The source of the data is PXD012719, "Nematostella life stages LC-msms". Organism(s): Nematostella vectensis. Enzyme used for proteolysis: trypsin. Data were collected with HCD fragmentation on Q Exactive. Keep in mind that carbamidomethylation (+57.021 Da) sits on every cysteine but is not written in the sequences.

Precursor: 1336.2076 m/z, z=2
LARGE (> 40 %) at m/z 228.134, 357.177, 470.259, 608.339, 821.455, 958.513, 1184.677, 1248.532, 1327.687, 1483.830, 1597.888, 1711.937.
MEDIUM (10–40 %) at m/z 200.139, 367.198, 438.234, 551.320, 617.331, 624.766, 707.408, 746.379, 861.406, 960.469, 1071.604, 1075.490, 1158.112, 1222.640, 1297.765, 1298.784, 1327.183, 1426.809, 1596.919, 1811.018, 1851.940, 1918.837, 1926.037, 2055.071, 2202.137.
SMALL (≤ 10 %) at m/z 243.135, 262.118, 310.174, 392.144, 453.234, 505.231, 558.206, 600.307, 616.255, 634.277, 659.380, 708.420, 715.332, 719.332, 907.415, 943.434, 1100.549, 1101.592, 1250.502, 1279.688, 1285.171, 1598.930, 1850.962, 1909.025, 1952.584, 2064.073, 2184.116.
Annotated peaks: 357.177 b3, 958.513 y9, 1483.830 y14, 228.134 b2, 470.259 b4, 1711.937 y16, 608.339 y6, 821.455 y8, 1184.677 y11, 1327.687 precursor-NH3(2+), 1071.604 y10, 1596.919 y15, 200.139 a2, 1297.765 y12, 2202.137 y20, 960.469 b8, 438.234 y4, 1222.640 y22(2+), 2055.071 y19, 1926.037 y18, 617.331 b5, 1811.018 y17, 1426.809 y13, 367.198 y3, 1075.490 b9, 1158.112 y21(2+), 707.408 y7, 746.379 b6, 1327.183 precursor-H2O(2+), 861.406 b7, 551.320 y5, 2064.073 b18, 1101.592 y20(2+), 1850.962 b16, 600.307 b5-NH3, 1909.025 y18-NH3, 453.234 b4-NH3, 243.135 int IE, 943.434 b8-NH3, 2184.116 y20-H2O, 392.144 int FED, 505.231 int LFED, 310.174 y2
Ranked matches:
- NIELFEDVDLGEILLHNVGLAGYK (confidence 0.99)
PTMs: none | Molecular formula: C122H191N29O38 | Calculated monoisotopic mass: 2670.3905 Da | Share of listed intensity explained: 80% | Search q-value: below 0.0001 | Source protein: RNA helicase (NEMVEDRAFT_v1g235676, A7SM49) | Residues: 190-213 | Organism: Nematostella vectensis | Observed mass: 2670.401 Da | Order not shown by the fragments: N1-I2, Y23-K24